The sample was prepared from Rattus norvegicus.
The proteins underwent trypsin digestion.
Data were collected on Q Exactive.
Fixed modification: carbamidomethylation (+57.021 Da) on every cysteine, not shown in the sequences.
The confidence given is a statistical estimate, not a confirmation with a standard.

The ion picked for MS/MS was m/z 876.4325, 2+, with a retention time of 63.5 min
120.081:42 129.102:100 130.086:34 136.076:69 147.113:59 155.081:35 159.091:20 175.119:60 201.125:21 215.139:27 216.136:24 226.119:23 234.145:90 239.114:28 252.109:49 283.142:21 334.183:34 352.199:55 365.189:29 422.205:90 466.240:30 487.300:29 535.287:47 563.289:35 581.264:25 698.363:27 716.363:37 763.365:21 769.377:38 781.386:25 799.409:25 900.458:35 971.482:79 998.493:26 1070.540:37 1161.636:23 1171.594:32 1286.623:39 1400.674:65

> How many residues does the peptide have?
16 amino acid residues.

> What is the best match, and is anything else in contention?
LTHNDTVATTYLGMSK 0.99

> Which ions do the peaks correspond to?
y1 +K = 147.11, y2 +S = 234.15, y3 +M = 365.19, y4 +G = 422.21, y5 +L = 535.29, y6 +Y = 698.36, y7 +T = 799.41, y8 +T = 900.46, y9 +A = 971.48, y10 +V = 1070.54, y11 +T = 1171.59, y12 +D = 1286.62, y13 +N = 1400.67, y14^2 +H = 769.38, b2 +LT = 215.14, b3 +H = 352.20, b4 +N = 466.24, b5 +D = 581.26, b7 +TV = 781.39, y1-18 = 129.10, y1-17 = 130.09, y2-18 = 216.14, b3-18 = 334.18, b7-18 = 763.37, int TV = 201.13, int TH = 239.11, int HN = 252.11, immonium Y = 136.08